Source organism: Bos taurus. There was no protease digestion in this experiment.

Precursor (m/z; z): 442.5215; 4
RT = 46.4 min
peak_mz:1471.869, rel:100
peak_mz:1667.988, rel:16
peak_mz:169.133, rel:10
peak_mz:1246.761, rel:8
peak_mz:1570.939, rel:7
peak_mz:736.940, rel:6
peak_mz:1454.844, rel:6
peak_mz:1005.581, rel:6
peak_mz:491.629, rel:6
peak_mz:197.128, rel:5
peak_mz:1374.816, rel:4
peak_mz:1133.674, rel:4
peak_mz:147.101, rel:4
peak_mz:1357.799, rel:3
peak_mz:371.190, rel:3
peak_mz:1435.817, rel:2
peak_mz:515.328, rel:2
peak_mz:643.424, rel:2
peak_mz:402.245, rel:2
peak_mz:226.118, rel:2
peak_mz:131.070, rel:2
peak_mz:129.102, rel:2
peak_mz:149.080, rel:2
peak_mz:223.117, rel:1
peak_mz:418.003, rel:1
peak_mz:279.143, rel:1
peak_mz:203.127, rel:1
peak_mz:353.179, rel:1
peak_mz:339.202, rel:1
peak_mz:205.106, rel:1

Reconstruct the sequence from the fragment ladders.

Precursor m/z 442.5215 at 4+ works out to 1766.057 Da neutral mass.

y series, read from the C-terminus, beginning at water plus a proton (19.018):
y? 402.245: +383.227 = a stretch of undetermined residues
y? 515.328: +113.083 = L/I
y? 643.424: +128.096 = K
y? 1005.581: +362.157 = a stretch of undetermined residues
y? 1133.674: +128.093 = K
y? 1246.761: +113.087 = L/I
y? 1374.816: +128.055 = Q
y? 1471.869: +97.053 = P
y? 1570.939: +99.070 = V
y? 1667.988: +97.049 = P
From the last y ion to the intact peptide (MH+): 99.08 = V

Sequence with mass gaps: VPVPQLK{362.157}KL{383.227}. I and L are not distinguished.

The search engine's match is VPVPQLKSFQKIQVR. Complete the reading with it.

362.157 Da is SFQ, whose residues add up to 362.159.
383.227 Da is QVR, whose residues add up to 383.228.
Whole peptide: calculated 1766.057 Da, measured 1766.057.

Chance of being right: 0.99
Peak assignments:
402.25	y3
515.33	y4
643.42	y5
1005.58	y8
1133.67	y9
1246.76	y10
1374.82	y11
1471.87	y12
1570.94	y13
1667.99	y14
197.13	b2
1357.80	y11-NH3
1454.84	y12-NH3
169.13	a2
226.12	internal-PQ
339.20	internal-PQL